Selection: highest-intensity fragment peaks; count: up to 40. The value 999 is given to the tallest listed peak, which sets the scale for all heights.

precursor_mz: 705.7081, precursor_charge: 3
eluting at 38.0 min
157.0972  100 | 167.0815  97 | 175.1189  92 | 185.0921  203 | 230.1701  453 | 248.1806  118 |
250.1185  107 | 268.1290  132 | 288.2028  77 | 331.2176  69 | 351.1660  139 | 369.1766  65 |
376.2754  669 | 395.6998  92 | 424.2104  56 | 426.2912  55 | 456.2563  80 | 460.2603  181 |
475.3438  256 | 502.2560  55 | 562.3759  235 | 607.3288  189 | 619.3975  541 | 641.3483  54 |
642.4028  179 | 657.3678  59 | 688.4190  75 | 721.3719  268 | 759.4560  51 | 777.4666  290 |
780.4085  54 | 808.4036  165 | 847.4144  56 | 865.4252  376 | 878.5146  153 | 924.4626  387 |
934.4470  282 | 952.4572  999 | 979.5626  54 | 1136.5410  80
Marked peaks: 376.2754 y1 | 475.3438 y2 | 562.3759 y3 | 619.3975 y4 | 777.4666 y6 | 878.5146 y7 | 979.5626 y8 | 331.2176 b1 | 460.2603 b2 | 607.3288 b3 | 721.3719 b4 | 808.4036 b5 | 865.4252 b6 | 952.4572 b7 | 1136.5410 b9 | 688.4190 y5-H2O | 759.4560 y6-H2O | 847.4144 b6-H2O | 934.4470 b7-H2O | 780.4085 a5 | 924.4626 a7 | 157.0972 internal SP-CO | 167.0815 internal SP-H2O | 185.0921 internal SP | 230.1701 cleaved tag
Ranked matches:
#1 (tmt)-TEFNSGSPSTTASGSVK(tmt) (0.90)
Elemental formula: C84[13C]8H149N21[15N]2O33
Monoisotopic mass: 2114.0897 Da
Precursor error: +6.0 ppm
Bond coverage: 14 of 16
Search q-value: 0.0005
Order not fixed by the main ion series: P8-S9, A12-S13

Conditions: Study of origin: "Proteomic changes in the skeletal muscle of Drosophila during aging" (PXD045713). Source species: Drosophila melanogaster. Experimental condition: run type: fraction series; strain: w1118; material: thorax (skeletal muscle), male; mixed conditions: age 1 week and 8 weeks; fraction: 14. Proteolysis: trypsin. How were the spectra acquired? On Orbitrap Fusion, using HCD.